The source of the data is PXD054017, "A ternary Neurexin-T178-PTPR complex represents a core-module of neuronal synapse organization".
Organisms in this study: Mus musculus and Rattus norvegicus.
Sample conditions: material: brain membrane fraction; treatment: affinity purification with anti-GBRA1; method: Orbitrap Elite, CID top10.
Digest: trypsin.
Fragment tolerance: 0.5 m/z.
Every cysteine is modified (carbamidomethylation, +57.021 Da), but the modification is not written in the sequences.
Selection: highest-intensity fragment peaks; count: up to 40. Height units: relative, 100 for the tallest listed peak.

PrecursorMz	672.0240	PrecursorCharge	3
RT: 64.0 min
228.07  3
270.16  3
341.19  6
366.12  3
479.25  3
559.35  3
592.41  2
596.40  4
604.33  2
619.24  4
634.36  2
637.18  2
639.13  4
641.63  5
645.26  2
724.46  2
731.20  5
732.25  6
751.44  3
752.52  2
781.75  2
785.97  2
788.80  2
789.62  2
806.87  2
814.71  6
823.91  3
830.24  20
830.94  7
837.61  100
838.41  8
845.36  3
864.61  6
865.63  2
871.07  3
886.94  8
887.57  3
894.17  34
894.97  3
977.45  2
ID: VKIPDLTDVNSIDKWS[+27.9949]R [30%]; else VKIPDLTDVNS[+27.9949]IDKWSR [5%]
Measured neutral mass: 2013.050 Da
Peak assignments for the leading candidate: 228.07 (b2), 341.19 (b3), 604.33 (y4), 788.80 (y13^2), 837.61 (y14^2), 894.17 (y15^2)